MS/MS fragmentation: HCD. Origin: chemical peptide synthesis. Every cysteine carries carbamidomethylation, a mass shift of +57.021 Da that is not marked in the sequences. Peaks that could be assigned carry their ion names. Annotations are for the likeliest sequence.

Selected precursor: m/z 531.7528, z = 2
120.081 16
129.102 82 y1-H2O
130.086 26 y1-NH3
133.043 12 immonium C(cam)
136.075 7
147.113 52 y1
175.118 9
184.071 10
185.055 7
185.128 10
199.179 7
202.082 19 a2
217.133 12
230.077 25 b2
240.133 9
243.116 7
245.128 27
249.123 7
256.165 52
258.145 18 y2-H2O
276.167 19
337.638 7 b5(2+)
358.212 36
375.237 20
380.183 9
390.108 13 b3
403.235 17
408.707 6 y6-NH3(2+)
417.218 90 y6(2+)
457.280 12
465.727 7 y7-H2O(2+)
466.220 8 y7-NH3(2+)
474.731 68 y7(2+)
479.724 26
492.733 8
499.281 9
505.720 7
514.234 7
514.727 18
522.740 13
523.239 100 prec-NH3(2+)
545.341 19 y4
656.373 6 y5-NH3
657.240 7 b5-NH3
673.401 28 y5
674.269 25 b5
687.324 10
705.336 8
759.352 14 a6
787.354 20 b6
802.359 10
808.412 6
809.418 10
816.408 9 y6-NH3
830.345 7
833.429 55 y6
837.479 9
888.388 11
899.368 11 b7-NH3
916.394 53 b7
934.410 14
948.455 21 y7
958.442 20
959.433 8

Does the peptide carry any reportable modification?
No, none.

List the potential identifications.
NDCQRIEK, probability 99%

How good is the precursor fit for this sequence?
Using the theoretical m/z of 531.7535, one obtains an error of -1.3 ppm.

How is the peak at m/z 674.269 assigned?
The signal at m/z 674.269 is annotated b5: the first 5 residues (NDCQR), charge 1+.

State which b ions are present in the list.
b2, b3, b5, b6 and b7.

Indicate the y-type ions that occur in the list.
y1, y4, y5, y6 and y7.